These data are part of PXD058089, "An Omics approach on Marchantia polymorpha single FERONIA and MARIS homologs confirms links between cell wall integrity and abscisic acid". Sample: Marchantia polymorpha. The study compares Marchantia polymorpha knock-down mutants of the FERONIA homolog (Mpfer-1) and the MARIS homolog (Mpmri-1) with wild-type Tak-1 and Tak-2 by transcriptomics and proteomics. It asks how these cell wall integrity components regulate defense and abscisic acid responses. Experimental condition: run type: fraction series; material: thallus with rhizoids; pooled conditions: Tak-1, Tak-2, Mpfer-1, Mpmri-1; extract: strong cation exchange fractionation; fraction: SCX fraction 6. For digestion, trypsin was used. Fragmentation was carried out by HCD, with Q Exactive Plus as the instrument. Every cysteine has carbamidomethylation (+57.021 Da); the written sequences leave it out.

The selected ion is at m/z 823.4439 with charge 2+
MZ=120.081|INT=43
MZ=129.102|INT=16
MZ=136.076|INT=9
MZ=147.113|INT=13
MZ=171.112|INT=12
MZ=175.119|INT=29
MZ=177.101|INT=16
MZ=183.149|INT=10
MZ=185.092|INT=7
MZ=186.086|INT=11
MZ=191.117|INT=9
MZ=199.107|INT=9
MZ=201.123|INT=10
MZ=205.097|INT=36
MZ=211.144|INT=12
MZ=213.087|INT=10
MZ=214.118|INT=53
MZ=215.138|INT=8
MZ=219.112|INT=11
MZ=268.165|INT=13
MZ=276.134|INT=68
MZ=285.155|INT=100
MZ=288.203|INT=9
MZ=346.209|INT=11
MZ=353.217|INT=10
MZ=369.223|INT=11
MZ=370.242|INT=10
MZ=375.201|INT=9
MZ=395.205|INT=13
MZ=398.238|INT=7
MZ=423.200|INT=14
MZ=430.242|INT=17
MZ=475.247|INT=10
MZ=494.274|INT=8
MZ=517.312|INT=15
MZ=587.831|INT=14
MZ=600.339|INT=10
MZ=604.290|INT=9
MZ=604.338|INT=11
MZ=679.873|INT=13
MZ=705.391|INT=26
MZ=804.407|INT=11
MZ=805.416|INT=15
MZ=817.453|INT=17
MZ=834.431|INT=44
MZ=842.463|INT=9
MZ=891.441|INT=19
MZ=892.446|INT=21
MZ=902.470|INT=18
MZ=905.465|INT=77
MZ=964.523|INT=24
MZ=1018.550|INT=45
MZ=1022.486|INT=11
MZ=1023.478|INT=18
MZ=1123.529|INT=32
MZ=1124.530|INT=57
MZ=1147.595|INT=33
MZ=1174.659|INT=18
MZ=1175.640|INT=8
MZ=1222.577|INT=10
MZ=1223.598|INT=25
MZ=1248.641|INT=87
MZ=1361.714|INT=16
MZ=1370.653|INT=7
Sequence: VNAITELAETSGTALR
Estimated confidence: near certain
Alternative assignments: none in contention
Molecular formula: C69H120N20O26
Share of listed intensity explained: 43%
Backbone bonds with an ion: 12 of 15
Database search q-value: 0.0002
Neutral mass: 1644.873 Da
Fragment ions: b3 (285.155), y12 (1248.641), y9 (905.465), b2 (214.118), y10 (1018.550), y8 (834.431), y11 (1147.595), y1 (175.119), y7 (705.391), y13 (1361.714), y5 (517.312), int(NA) (186.086), y6 (604.338), a4 (370.242), y2 (288.203), int(IT) (215.138), b4 (398.238)
Apparently also in the isolation window: GFAFVTMSTVEEAQK (2+, m/z 822.90): y1 (147.113), b2 (205.097), b3 (276.134), y3 (346.209), b4 (423.200), y4 (475.247), y5 (604.290), y7 (804.407), y8 (891.441), y9 (1022.486), y10 (1123.529)